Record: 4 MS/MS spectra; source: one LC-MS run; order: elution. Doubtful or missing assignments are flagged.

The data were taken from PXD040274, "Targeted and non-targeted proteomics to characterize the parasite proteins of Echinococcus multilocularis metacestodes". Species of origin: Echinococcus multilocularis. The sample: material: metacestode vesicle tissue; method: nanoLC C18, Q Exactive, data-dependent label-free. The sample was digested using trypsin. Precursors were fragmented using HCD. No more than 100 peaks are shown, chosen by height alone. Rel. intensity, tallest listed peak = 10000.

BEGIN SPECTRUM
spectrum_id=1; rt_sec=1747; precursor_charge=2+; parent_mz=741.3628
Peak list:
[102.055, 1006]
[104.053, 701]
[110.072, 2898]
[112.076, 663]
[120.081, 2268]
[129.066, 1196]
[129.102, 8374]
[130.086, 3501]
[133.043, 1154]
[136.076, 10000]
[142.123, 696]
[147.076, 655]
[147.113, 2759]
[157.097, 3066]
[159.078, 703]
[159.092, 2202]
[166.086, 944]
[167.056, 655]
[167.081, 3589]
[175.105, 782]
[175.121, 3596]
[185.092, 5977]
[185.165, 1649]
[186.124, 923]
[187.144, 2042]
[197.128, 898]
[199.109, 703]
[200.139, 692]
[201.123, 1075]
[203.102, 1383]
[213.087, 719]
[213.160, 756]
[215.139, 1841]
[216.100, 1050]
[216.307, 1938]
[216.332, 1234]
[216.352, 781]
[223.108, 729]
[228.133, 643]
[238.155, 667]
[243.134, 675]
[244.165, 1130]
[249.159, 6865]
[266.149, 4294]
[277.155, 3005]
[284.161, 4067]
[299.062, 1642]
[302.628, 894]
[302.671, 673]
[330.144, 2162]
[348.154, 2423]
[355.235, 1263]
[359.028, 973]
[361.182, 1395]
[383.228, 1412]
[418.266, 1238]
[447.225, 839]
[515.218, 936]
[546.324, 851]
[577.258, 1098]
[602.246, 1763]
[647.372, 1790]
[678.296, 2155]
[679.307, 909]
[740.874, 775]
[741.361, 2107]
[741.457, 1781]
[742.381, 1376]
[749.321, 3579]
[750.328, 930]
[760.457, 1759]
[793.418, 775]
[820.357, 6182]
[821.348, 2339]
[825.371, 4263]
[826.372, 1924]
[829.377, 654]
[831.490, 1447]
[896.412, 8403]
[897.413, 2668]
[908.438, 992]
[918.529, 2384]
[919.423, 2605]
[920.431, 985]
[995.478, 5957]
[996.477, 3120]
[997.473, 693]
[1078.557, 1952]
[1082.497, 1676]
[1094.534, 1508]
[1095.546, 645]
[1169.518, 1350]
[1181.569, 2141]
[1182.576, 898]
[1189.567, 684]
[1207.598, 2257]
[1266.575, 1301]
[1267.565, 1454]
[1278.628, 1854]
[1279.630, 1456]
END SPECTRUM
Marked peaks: -
Peptide candidates: no reliable match
Measured neutral mass: 1480.711 Da
Seems to contain ions of: TTPSVVAFTSEGER, 2+, precursor 740.87. Ions: 203.102 = b2, 361.182 = y3, 577.258 = y5, 825.371 = y7, 896.412 = y8, 995.478 = y9, 1278.628 = y12

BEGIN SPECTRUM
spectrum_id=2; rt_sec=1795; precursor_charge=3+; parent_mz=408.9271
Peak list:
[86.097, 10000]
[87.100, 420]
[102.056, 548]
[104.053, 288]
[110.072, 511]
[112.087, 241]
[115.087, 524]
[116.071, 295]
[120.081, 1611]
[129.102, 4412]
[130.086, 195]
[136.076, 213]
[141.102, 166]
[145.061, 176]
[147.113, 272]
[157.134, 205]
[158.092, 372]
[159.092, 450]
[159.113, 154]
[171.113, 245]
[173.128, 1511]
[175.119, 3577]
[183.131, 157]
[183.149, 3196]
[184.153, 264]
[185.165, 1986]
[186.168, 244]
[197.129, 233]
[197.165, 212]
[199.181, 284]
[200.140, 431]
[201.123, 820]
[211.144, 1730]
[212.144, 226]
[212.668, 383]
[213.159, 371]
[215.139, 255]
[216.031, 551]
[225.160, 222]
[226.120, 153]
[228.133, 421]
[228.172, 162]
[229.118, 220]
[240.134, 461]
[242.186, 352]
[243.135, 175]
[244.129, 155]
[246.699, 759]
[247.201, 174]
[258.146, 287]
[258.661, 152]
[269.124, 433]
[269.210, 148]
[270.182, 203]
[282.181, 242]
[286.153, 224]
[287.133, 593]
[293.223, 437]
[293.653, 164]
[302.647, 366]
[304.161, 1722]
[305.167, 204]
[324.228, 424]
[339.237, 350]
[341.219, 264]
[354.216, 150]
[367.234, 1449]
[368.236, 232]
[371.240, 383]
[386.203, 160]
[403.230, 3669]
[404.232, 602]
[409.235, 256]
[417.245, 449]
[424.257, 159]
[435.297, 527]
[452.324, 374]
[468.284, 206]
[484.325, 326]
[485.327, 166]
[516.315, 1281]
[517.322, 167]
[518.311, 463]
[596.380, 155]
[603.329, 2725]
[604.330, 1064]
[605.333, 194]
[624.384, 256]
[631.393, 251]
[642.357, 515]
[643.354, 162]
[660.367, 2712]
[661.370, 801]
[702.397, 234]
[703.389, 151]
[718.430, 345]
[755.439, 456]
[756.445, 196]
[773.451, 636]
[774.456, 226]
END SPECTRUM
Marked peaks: 175.119 = y1 +R, 304.161 = y2 +E, 403.230 = y3 +V, 516.315 = y4 +L, 258.661 = y4²⁺, 660.367 = y6 +GS, 773.451 = y7 +I, 242.186 = b2 +LK, 339.237 = b3 +P, 452.324 = b4 +I, 158.092 = y1-NH3, 286.153 = y2-H2O, 287.133 = y2-NH3, 386.203 = y3-NH3, 642.357 = y6-H2O, 755.439 = y7-H2O, 225.160 = b2-NH3, 435.297 = b4-NH3, 145.061 = internal GS, 171.113 = internal IG, 173.128 = internal SL-CO, 183.149 = internal PI-CO, 185.165 = internal LV-CO, 201.123 = internal SL, 211.144 = internal PI, 213.159 = internal LV, 229.118 = internal VE, 240.134 = internal IGS-H2O, 258.146 = internal IGS, 324.228 = internal PII, 468.284 = internal PIIGS, 86.097 = Imm-L/I, 102.056 = Imm-E, 112.087 = Imm-R-NH3, 87.100 = Imm-L/I+i, 184.153 = internal PI-CO+i, 186.168 = internal LV-CO+i, 305.167 = y2+i, 404.232 = y3+i, 517.322 = y4+i, 661.370 = y6+i, 756.445 = y7-H2O+i, 774.456 = y7+i
Peptide candidates:
1) LKPIIGSLVER: 0.98
Modified residues: none
Calculated mass: 1223.7602 Da
Cleavages seen: 8 of 10
Measured neutral mass: 1223.759 Da

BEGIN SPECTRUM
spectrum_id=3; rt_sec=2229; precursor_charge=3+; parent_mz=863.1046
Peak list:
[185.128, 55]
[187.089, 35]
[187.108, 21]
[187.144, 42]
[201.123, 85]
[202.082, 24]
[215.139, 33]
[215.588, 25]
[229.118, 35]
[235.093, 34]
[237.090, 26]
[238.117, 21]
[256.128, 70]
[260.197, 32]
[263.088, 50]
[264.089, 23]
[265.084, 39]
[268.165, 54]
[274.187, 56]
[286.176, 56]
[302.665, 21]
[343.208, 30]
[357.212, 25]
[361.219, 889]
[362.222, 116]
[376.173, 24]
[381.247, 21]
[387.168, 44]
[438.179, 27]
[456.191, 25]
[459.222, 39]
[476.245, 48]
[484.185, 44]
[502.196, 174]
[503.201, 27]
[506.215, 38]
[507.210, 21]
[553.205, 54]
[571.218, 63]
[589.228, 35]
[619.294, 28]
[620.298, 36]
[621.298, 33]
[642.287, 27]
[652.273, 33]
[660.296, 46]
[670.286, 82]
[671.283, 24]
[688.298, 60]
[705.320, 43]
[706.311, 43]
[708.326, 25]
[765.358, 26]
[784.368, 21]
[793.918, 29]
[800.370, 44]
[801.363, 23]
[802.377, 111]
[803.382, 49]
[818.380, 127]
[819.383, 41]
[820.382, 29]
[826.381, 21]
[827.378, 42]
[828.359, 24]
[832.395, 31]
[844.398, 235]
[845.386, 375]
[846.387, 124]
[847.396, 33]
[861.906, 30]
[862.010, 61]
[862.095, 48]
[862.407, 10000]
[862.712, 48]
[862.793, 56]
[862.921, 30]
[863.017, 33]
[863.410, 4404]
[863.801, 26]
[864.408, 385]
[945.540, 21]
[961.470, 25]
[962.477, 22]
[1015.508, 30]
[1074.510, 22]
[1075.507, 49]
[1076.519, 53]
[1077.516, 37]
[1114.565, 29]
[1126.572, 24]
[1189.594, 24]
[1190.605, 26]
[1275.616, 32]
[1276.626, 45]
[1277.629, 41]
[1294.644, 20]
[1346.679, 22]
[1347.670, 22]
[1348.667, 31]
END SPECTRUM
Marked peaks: 1015.508 = y10, 1114.565 = y11 +V, 793.918 = y15²⁺, 185.128 = b2 +AI, 286.176 = b3 +T, 268.165 = b3-H2O, 381.247 = b4-H2O
Peptide candidates:
1) AITLADAANC[+57.0215]PLYVVHVM[+15.9949]SAGAAQK: 0.90
Modified residues: carbamidomethylation on C10 and oxidation on M18
Calculated mass: 2586.2934 Da
Cleavages seen: 5 of 24
Measured neutral mass: 2586.292 Da

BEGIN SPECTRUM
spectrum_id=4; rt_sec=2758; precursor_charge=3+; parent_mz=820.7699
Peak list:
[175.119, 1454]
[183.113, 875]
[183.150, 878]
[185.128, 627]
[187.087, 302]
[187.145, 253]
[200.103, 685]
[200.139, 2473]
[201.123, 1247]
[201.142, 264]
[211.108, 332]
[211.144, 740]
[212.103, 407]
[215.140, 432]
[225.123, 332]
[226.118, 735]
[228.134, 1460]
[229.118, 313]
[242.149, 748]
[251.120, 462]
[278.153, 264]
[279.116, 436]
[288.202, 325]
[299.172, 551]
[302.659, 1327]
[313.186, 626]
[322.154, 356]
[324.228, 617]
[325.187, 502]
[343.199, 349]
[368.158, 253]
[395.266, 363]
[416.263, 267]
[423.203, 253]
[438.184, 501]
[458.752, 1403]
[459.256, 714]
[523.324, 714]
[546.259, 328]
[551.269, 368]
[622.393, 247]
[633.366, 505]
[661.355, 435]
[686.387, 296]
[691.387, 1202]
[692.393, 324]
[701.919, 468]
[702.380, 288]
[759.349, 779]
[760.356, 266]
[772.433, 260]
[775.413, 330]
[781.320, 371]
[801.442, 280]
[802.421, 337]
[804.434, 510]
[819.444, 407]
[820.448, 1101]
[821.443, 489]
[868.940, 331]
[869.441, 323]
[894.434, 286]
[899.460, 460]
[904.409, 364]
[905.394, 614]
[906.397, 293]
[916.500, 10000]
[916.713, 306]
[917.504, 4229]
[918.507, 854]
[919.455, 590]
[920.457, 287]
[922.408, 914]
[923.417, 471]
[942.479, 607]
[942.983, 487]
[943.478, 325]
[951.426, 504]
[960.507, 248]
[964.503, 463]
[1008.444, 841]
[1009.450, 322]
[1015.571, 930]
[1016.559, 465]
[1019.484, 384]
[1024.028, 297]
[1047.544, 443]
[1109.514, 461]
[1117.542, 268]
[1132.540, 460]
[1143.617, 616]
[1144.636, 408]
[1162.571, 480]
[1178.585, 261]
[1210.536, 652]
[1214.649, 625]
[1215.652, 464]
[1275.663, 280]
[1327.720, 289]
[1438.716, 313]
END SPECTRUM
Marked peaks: 278.153 = y2 +MK, 438.184 = y3 +C[+57.0215], 551.269 = y4 +L, 781.320 = y6 +DD, 951.426 = y8 +GI, 1008.444 = y9 +G, 1109.514 = y10 +T, 1210.536 = y11 +T, 242.149 = b2 +IQ, 343.199 = b3 +T, 225.123 = b2-NH3, 325.187 = b3-H2O, 1009.450 = y9+i
Peptide candidates:
1) IQTILGAGANVVLTTGGIDDLC[+57.0215]MK: 0.90
Modified residues: carbamidomethylation on C22
Calculated mass: 2459.2764 Da
Cleavages seen: 10 of 23
Measured neutral mass: 2459.288 Da
Further peaks fit a co-eluting peptide: NLSSEEVYPILAQVPQFQQLR, 3+, precursor 820.44. Ions: 175.119 = y1, 228.134 = b2, 288.202 = y2, 416.263 = y3, 691.387 = y5, 759.349 = b7, 819.444 = y6, 916.500 = y7, 922.408 = b8, 1015.571 = y8, 1143.617 = y9